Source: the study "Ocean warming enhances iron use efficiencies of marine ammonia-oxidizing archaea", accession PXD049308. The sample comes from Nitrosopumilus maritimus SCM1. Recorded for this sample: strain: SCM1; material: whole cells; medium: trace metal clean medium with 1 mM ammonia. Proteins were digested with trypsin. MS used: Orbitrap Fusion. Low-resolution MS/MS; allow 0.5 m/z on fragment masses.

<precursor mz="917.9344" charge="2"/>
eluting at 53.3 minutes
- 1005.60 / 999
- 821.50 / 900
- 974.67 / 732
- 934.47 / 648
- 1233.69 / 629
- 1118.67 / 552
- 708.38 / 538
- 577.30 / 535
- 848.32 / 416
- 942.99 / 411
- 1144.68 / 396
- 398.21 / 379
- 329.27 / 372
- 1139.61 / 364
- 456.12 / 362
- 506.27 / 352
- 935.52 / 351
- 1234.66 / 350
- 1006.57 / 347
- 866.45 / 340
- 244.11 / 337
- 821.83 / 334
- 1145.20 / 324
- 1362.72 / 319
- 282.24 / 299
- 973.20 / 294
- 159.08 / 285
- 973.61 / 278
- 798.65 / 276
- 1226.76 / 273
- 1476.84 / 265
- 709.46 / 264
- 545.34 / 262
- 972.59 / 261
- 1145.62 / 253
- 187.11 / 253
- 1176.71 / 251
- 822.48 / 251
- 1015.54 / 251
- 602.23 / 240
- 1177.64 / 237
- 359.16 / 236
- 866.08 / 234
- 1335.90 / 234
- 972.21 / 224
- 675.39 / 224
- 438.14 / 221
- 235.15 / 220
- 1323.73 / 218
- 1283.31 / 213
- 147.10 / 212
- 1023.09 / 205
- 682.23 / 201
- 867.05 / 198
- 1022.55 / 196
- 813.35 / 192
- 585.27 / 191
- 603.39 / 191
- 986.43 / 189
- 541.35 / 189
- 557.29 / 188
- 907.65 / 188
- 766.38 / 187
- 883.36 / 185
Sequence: GEGDNEDLAILMADMIK, probability 99%
Modified residues: none | Elemental formula: C76H127N19O29S2 | Monoisotopic mass: 1833.8489 Da | Share of listed intensity explained: 48% | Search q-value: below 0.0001 | From protein: Uncharacterized protein (Nmar_1074, A9A4J2) | Residues: 307-323 | Protein's organism: Nitrosopumilus maritimus | Precursor neutral mass: 1833.854 Da | Order not shown by the fragments: G1-E2, D14-I16
Peak labels:
1005.60,y9
821.50,y7
934.47,y8
1233.69,y11
1118.67,y10
708.38,y6
577.30,y5
456.12,b5-NH3
506.27,y4
935.52,y8 M+1
1234.66,y11 M+1
1006.57,y9 M+1
244.11,b3
1362.72,y12
159.08,a2
1476.84,y13
709.46,y6 M+1
187.11,b2
602.23,b6
359.16,b4
147.10,y1
682.23,y12++
813.35,b8-NH3
585.27,b6-NH3
986.43,a10
883.36,b9-H2O